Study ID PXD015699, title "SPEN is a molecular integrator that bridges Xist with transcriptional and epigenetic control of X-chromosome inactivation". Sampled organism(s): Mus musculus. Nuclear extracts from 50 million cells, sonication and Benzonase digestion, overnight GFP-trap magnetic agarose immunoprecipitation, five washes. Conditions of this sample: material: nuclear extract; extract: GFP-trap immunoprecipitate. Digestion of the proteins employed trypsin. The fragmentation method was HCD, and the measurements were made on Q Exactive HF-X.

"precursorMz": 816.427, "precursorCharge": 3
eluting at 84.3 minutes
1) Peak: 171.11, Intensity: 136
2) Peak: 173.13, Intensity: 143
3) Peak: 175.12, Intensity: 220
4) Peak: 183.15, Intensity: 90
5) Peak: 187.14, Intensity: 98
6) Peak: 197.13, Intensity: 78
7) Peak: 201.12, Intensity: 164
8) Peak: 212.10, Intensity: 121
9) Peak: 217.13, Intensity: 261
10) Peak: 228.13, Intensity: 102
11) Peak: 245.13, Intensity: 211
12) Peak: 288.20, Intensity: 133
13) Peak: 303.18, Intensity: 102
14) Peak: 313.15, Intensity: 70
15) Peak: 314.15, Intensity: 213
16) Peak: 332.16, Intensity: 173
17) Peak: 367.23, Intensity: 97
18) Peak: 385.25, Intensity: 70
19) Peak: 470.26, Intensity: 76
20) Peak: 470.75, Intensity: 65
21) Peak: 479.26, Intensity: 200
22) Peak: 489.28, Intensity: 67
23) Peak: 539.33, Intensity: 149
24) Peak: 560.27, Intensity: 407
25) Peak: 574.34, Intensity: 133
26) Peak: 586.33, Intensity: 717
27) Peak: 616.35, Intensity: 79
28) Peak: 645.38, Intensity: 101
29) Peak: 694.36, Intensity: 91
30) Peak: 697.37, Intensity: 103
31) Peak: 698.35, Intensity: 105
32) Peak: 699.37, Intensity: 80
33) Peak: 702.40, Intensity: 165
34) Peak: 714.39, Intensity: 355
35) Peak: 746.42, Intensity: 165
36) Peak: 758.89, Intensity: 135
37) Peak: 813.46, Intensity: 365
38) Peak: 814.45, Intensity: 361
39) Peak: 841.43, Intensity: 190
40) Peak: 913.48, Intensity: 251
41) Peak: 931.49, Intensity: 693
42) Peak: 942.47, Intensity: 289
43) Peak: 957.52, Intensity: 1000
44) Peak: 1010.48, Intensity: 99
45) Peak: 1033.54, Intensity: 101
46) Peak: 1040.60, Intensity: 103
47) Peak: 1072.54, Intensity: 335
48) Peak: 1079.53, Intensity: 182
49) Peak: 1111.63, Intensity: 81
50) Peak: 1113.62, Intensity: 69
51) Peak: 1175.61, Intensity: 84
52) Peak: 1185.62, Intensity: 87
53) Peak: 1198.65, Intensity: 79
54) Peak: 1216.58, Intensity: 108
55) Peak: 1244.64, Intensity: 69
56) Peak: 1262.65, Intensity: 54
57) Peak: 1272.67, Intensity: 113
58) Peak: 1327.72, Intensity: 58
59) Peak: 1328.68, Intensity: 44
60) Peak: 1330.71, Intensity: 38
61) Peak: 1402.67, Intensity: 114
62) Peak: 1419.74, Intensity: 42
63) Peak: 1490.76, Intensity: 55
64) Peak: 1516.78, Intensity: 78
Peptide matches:
1. KMLGSVESVPFSLDPNTAAGWLK	0.90
Modifications: none
Monoisotopic mass: 2446.2566 Da
Explained intensity: 44%
Protein match: E3 ubiquitin-protein ligase TRIM35 (Trim35, Q8C006)
Location: 294-316
Species: Mus musculus
Observed mass: 2446.259 Da
Stretches of unproven order: K1-V6, E7-V9, P15-N16, A19-K23
Ion assignments: [(313.15, "int. PNT"), (314.15, "int. PFS-H2O"), (332.16, "int. PFS"), (470.26, "y9-H2O²⁺"), (470.75, "y9-NH3²⁺"), (479.26, "y9²⁺"), (560.27, "int. PFSLD"), (574.34, "y5"), (616.35, "b6"), (645.38, "y6"), (746.42, "y7"), (758.89, "y14²⁺"), (913.48, "b9-H2O"), (931.49, "b9"), (957.52, "y9"), (1072.54, "y10"), (1175.61, "b11"), (1185.62, "y11"), (1244.64, "b12-H2O"), (1262.65, "b12"), (1272.67, "y12"), (1402.67, "y13-NH3"), (1419.74, "y13"), (1490.76, "b14"), (1516.78, "y14")]
Another precursor seems to contribute: GILTLKYPIEHGIITNWDDMEKIWHHTFYNELR, 5+, precursor 817.42. Ions: b2 171.11, y1 175.12, y2 288.20, b4 385.25, y7 942.47, y8 1079.53, y9 1216.58